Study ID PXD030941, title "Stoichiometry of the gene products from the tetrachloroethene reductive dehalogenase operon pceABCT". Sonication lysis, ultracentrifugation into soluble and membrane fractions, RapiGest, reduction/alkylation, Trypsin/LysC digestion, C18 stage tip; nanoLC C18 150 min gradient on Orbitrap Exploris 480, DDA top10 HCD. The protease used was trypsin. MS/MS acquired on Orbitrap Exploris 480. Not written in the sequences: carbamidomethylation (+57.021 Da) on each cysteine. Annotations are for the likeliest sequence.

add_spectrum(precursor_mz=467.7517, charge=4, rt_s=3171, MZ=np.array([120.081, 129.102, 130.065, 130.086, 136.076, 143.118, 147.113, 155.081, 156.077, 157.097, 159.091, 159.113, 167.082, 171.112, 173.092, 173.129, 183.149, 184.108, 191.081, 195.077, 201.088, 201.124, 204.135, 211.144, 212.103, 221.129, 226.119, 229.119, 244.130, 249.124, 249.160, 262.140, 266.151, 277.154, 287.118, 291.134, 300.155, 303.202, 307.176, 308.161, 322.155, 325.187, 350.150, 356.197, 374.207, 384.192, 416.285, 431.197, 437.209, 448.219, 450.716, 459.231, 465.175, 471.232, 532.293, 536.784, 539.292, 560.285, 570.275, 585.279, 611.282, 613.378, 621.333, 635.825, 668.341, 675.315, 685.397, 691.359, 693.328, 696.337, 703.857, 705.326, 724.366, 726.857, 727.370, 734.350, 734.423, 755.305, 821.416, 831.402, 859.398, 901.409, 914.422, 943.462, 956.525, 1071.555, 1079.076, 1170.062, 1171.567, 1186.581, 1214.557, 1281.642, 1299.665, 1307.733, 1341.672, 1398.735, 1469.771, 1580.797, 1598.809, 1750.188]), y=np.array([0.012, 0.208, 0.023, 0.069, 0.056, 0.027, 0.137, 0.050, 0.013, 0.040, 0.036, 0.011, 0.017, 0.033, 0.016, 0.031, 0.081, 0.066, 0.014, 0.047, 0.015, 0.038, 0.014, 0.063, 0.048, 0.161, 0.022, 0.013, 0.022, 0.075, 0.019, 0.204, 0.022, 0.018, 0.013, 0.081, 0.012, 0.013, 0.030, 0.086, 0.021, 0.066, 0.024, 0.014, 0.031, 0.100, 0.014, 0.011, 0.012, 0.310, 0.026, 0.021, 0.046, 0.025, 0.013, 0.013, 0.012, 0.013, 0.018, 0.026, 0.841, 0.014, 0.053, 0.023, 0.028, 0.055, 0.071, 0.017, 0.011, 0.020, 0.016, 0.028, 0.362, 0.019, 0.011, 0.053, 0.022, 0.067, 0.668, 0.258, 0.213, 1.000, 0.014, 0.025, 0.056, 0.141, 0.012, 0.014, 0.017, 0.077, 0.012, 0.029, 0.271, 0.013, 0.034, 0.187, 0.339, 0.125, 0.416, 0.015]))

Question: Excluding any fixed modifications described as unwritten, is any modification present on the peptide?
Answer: None to report.

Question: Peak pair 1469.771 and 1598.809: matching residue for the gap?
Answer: The two peaks differ by 129.038; this matches glutamate (E), residue mass 129.043.

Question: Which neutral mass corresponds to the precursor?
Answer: 1866.978 Da, calculated as (m/z − 1.00728) × 4.

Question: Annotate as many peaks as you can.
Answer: 147.113: y1 +K | 303.202: y3 +GV | 685.397: y6 +ERP | 956.525: y8 +RD | 1071.555: y9 +D | 1186.581: y10 +D | 1299.665: y11 +L | 1398.735: y12 +V | 1469.771: y13 +A | 1598.809: y14 +E | 171.112: b2 +LG | 129.102: y1-H2O | 130.086: y1-NH3 | 585.279: y10-NH3^2+ | 1281.642: y11-H2O | 691.359: y12-NH3^2+ | 1580.797: y14-H2O | 143.118: a2 | 300.155: int. VEA

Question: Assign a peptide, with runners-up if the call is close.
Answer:
1. LGVEAVLDDRDERPGVK (confidence 99%)

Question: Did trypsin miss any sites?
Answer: The number of missed sites is 1: after R10.

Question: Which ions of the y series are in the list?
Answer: y1, y3, y6, y8, y9, y10, y11, y12, y13 and y14.

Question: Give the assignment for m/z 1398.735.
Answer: What appears at m/z 1398.735 is y12, namely the last 12 residues (VLDDRDERPGVK), charge 1+.